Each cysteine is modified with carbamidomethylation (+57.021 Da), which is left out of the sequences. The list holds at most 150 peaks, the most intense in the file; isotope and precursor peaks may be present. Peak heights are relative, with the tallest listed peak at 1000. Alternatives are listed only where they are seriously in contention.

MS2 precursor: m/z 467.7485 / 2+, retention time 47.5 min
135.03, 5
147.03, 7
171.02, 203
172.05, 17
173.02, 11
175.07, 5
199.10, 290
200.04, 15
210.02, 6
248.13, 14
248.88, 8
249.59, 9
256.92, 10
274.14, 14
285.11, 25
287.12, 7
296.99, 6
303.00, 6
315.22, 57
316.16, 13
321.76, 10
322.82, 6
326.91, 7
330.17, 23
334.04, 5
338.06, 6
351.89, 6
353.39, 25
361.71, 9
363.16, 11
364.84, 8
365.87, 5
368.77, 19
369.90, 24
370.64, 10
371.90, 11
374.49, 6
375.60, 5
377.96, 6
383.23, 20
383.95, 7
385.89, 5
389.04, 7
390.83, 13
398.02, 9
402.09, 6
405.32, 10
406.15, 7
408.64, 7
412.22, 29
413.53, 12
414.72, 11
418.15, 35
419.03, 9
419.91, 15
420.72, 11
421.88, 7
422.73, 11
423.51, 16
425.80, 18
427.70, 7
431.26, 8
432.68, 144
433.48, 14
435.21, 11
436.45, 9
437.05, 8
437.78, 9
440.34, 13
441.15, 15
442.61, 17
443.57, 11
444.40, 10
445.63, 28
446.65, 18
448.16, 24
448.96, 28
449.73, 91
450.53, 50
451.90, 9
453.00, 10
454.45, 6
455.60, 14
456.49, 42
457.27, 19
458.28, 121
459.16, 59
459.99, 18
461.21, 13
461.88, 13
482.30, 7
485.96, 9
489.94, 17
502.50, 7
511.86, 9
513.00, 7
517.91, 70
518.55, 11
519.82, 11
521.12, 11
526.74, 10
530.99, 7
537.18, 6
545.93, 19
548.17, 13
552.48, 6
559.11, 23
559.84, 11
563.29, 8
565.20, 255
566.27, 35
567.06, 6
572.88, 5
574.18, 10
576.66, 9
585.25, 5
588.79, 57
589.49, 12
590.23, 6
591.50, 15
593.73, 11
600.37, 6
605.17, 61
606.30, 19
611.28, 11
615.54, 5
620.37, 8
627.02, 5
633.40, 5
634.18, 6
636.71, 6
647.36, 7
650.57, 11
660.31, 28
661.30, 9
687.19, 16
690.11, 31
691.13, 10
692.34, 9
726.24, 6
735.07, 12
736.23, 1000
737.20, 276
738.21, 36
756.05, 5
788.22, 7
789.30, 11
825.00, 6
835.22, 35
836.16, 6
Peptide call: VVMDEITK
Posterior probability: 0.85
Close rivals: another sequence or form, probability 0.15
PTMs: none
Chemical formula: C40H71N9O14S
Theoretical neutral mass: 933.4841 Da
Precursor mass error: -1.8 ppm
Share of listed intensity explained: 45%
Backbone bonds with an ion: 3 of 7
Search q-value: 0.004
Neutral mass: 933.482 Da
Order not shown by the fragments: D4-K8
Matched peaks: 605.17 y5, 736.23 y6, 835.22 y7, 418.15 y7^2, 199.10 b2, 330.17 b3, 171.02 a2, 606.30 y5 13C, 737.20 y6 13C, 836.16 y7 13C

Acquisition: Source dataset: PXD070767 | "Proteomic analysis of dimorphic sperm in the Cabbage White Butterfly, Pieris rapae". The sample was sourced from Pieris rapae rapae. The sample: health: wild-caught adult male. The proteins had been digested by trypsin. The mass spectrometer used was Orbitrap Fusion Lumos, with CID as the fragmentation method. MS2 resolution: low (0.5 m/z tolerance).